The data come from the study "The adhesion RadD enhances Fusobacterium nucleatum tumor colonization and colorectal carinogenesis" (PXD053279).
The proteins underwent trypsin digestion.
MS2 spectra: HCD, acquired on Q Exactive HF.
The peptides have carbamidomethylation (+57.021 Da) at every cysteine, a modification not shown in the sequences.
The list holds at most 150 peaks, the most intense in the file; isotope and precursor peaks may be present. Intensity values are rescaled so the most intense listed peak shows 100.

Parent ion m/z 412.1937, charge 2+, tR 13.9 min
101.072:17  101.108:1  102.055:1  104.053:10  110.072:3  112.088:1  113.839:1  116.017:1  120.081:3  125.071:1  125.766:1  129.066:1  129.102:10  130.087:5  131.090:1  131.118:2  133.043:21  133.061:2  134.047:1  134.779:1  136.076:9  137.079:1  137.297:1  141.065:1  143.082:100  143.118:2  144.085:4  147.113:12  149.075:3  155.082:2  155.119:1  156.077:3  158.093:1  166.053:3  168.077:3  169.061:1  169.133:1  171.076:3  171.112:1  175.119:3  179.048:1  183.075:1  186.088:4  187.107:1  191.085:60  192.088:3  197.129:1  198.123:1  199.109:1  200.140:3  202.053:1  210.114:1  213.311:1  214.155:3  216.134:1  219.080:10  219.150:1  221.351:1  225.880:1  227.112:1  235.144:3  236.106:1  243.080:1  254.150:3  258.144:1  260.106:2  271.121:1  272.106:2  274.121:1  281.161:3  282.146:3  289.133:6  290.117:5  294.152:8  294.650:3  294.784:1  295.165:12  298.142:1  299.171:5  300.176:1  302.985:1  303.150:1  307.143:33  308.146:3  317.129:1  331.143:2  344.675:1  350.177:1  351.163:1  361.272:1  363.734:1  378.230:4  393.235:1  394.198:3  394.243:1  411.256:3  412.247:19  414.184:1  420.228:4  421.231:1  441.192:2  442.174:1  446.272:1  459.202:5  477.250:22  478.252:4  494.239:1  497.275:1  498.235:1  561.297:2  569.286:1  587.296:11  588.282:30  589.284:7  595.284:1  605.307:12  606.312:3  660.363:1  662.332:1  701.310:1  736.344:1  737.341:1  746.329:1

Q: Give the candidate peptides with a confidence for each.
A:
* SMQGLCK - near certain

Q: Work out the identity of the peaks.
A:
147.113: y1
307.143: y2
420.228: y3
477.250: y4
605.307: y5
736.344: y6
219.080: b2
129.102: y1-H2O
130.087: y1-NH3
289.133: y2-H2O
290.117: y2-NH3
588.282: y5-NH3
191.085: a2
143.118: int GL-CO
158.093: int QG-CO
171.112: int GL
186.088: int QG
260.106: int MQ
274.121: int LC
299.171: int QGL
317.129: int MQG
331.143: int GLC
459.202: int QGLC
101.072: immonium Q
101.108: immonium K
104.053: immonium M
133.043: immonium C(cam)
131.090: y1-NH3 isotope
134.047: immonium C(cam) isotope
192.088: a2 isotope
300.176: int QGL isotope
308.146: y2 isotope
421.231: y3 isotope
478.252: y4 isotope
589.284: y5-NH3 isotope
606.312: y5 isotope
737.341: y6 isotope

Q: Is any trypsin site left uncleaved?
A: No, none.